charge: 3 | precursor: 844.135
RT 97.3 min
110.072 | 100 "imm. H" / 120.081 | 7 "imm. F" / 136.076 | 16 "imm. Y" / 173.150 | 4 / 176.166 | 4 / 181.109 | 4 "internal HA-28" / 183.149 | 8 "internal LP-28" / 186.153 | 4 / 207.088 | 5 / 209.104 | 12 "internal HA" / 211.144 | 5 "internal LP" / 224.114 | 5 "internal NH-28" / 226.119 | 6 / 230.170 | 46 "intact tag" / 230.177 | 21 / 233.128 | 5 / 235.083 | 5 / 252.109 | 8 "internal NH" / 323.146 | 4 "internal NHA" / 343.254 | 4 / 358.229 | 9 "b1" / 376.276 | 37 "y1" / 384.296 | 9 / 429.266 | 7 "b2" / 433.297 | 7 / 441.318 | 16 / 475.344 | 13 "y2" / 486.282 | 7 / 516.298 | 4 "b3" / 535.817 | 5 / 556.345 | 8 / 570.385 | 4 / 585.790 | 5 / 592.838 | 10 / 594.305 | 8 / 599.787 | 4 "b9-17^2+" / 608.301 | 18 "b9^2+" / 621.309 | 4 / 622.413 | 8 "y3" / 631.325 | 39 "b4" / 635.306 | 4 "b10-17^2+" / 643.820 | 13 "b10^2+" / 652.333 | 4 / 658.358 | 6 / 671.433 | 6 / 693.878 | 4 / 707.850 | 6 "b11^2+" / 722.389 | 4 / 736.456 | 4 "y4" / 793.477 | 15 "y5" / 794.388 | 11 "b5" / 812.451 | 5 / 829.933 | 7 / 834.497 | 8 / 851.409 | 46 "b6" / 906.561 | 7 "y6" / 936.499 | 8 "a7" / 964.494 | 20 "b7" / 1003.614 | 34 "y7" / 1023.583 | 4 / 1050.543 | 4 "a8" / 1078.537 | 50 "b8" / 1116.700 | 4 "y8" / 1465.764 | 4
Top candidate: [+229.1629]-QASDYGINHAQLPLGNFVK[+229.1629]
Confidence in the match: 99%
Alternative assignments: none found
PTMs: a TMT 6/10/11-plex tag on the N-terminus and a TMT 6/10/11-plex tag on K19
Molecular formula: C109[13C]8H182N28[15N]2O32
Calculated monoisotopic mass: 2529.3746 Da
Intensity explained: 75%
Backbone bonds with an ion: 18 of 18
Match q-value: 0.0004
Protein's organism: Homo sapiens
Order not fixed by the main ion series: none

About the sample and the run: Origin (species): Homo sapiens. Experimental condition: run type: fraction series; material: cells; fraction: 7. The digesting enzyme was trypsin. Peptides were fragmented with HCD and the spectra were recorded on Q Exactive HF.